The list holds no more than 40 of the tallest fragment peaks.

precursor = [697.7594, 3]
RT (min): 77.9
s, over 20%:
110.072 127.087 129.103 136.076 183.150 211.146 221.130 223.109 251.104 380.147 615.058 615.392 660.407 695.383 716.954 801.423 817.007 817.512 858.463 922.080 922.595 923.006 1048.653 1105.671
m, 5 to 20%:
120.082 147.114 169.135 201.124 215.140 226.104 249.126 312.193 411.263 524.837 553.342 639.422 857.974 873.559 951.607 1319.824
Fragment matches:
y1	147.114
y6	639.422
y9	951.607
y10	1048.653
y10^2	524.837
y11	1105.671
y11^2	553.342
y13	1319.824
y13^2	660.407
y14^2	716.954
y16^2	817.007
y17^2	873.559
y18^2	922.080
y18^3	615.058
b2	249.126
y1-H2O	129.103
a2	221.130
int. PIT	312.193
int. PITV	411.263
immonium F	120.082
y18^3 iso1	615.392
y16^2 iso1	817.512
Call: TFPITVITLGPPSKPKGPIK
Confidence: 0.99
Could also be: none
Formula: C100H167N23O25
Theoretical neutral mass: 2090.2503 Da
Bond coverage: 10 of 19
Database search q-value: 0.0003
Order taken from the database: T1-F2, T5-V6, T8-L9, P12-K14, P15-I19

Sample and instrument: Organisms in this study: Anolis carolinensis and Pogona vitticeps. Experimental condition: material: back skin. Proteins were digested with trypsin. The measurements used Orbitrap Exploris 480 as the mass spectrometer and HCD for fragmentation.